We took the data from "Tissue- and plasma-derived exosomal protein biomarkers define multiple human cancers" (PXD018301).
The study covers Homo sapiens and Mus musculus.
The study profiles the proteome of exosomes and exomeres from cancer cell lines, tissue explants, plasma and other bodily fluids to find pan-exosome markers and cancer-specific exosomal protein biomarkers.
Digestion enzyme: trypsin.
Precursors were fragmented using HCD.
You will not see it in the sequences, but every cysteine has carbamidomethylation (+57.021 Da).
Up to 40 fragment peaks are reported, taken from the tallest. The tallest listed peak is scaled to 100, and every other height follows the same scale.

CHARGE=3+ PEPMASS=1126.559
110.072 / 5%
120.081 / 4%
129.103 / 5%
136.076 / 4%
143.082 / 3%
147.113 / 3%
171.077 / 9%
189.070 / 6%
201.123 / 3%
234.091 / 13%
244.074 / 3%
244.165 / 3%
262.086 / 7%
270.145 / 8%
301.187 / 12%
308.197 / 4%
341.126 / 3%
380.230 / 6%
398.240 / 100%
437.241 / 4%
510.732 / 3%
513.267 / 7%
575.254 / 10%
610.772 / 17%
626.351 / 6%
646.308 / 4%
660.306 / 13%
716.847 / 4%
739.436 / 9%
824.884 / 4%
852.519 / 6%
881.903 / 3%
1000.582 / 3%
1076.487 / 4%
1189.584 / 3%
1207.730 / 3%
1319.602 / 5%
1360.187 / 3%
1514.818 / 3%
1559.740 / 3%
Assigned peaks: 147.113: y1 +K, 301.187: y3 +PG, 398.240: y4 +P, 513.267: y5 +D, 626.351: y6 +L, 739.436: y7 +L, 852.519: y8 +L, 262.086: b2 +CT, 129.103: y1-H2O, 380.230: y4-H2O, 244.074: b2-H2O, 341.126: b3-H2O, 234.091: a2, 308.197: internal PPI, 437.241: internal PPIE, 110.072: H immonium, 120.081: F immonium
Best candidate: CTPPIEASQCHEAVLTDNFNQLLLLDPPGK [very likely, 90%]
Mods: only the fixed ones; Elemental formula: C147H233N39O48S2; Monoisotopic mass: 3376.6432 Da; Matched intensity: 62%; Bond coverage: 8 of 29; Taxon: Mus musculus; Residues whose order the peaks leave open: C1-T2, P3-L22, P28-G29